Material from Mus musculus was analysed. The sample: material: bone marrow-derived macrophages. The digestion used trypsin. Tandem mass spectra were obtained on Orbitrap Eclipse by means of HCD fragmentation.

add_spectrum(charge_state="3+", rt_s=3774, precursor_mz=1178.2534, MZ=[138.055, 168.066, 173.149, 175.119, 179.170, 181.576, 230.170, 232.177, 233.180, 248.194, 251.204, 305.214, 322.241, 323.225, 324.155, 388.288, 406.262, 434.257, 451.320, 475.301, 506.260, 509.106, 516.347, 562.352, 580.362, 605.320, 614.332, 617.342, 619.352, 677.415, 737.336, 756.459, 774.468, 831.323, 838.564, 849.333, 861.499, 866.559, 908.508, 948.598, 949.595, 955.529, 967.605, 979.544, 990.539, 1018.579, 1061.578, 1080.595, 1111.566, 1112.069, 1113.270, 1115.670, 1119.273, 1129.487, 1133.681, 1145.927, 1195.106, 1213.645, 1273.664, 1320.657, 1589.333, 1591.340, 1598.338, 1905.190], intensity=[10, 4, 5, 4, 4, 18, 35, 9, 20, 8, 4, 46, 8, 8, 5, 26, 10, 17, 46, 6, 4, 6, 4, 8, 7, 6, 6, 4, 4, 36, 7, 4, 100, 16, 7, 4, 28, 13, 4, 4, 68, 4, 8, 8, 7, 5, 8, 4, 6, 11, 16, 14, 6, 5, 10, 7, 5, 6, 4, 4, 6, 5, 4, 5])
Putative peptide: [+304.2071]-EK[+304.2071]T[+79.9663]PS[+79.9663]PK[+304.2071]EEDEEAESPPEK[+304.2071] - secure, 99%
Mods: a TMTpro tag on the N-terminus, a TMTpro tag on K2, phosphorylation on T3, phosphorylation on S5, a TMTpro tag on K7 and a TMTpro tag on K19; Monoisotopic mass: 3531.7417 Da; Mass error: -0.9 ppm; Bond coverage: 10 of 18; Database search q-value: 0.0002; Species: Mus musculus; Neutral mass: 3531.738 Da; Stretches of unproven order: T3-S5, P6-E12
Fragment annotation: y1 at 451.320; y2 at 580.362; y3 at 677.415; y4 at 774.468; y5 at 861.499; y6 at 990.539; y7 at 1061.578; y14++ at 1111.566; b1 at 434.257; b2 at 866.559; y2-H2O at 562.352; y4-H2O at 756.459; b3-H3PO4 at 949.595; b3-H3PO4++ at 475.301; b5-H3PO4 at 1213.645; a1 at 406.262; a2 at 838.564; PPE internal at 324.155; cleaved tag at 305.214; y14++ isotope at 1112.069